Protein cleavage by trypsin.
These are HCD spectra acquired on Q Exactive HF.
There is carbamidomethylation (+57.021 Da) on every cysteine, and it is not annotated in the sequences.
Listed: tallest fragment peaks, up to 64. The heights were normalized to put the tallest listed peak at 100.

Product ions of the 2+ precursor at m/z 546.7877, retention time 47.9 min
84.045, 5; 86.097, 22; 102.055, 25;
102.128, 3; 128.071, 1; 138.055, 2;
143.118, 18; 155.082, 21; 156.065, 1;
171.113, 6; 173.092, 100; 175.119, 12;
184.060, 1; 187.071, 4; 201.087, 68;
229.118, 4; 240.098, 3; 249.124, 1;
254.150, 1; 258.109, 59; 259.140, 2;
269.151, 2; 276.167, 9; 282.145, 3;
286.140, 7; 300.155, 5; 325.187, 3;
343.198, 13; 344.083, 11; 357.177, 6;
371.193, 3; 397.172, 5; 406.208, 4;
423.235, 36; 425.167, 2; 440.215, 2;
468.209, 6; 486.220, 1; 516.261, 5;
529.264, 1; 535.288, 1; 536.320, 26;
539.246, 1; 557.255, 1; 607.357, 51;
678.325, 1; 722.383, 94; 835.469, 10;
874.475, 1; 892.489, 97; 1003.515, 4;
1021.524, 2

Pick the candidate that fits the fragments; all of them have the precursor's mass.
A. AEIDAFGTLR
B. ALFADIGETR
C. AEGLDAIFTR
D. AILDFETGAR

C, sequence AEGLDAIFTR.

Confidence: 99%
Assignments: 84.05 -> immonium E-H2O, 86.10 -> immonium L/I, 102.06 -> immonium E, 143.12 -> GL-CO internal, 171.11 -> GL internal, 173.09 -> a2, 175.12 -> y1, 187.07 -> EG internal, 201.09 -> b2, 229.12 -> LD internal, 240.10 -> b3-H2O, 249.12 -> FT internal, 258.11 -> b3, 259.14 -> y2-NH3, 276.17 -> y2, 282.15 -> EGL-H2O internal, 286.14 -> GLD internal, 300.16 -> EGL internal, 343.20 -> a4, 357.18 -> GLDA internal, 371.19 -> b4, 406.21 -> y3-NH3, 423.24 -> y3, 468.21 -> b5-H2O, 486.22 -> b5, 529.26 -> a6, 536.32 -> y4, 539.25 -> b6-H2O, 557.26 -> b6, 607.36 -> y5, 722.38 -> y6, 835.47 -> y7, 874.48 -> y8-H2O, 892.49 -> y8, 1003.52 -> y9-H2O, 1021.52 -> y9